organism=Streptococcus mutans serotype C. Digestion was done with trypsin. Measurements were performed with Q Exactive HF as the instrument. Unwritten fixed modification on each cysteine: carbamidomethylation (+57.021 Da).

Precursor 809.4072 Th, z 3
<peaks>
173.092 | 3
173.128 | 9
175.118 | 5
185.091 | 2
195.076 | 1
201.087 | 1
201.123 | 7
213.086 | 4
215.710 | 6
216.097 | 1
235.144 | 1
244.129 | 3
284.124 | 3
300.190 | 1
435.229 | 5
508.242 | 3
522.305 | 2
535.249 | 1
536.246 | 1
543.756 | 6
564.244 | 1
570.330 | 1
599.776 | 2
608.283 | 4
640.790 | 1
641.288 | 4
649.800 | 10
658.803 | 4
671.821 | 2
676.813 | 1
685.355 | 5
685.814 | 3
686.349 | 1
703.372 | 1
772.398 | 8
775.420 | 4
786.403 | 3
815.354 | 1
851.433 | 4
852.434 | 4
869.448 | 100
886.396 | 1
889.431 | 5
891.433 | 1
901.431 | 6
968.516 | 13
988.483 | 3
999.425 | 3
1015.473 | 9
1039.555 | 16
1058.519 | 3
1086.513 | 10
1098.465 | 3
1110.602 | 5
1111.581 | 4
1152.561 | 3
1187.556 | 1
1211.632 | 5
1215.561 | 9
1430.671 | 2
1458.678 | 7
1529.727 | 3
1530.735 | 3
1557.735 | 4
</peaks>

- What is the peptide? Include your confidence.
  SLVNRTDDNAETAAVPSYSFIR
Conf.: 0.99

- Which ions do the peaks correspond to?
  173.092 TA internal, 173.128 a2, 175.118 y1, 185.091 PS internal, 201.087 AE internal, 201.123 b2, 244.129 TAA internal, 300.190 b3, 435.229 y7++, 508.242 b9++, 522.305 y4, 535.249 b10-NH3++, 543.756 b10++, 570.330 b5, 599.776 b11-NH3++, 608.283 b11++, 649.800 b12-H2O++, 658.803 b12++, 685.355 y5, 685.814 b13-NH3++, 772.398 y6, 786.403 b7, 851.433 y7-H2O, 852.434 y7-NH3, 869.448 y7, 901.431 b8, 968.516 y8, 1015.473 b9, 1039.555 y9, 1058.519 a10, 1086.513 b10, 1110.602 y10, 1187.556 a11, 1211.632 y11, 1215.561 b11, 1458.678 b14, 1557.735 b15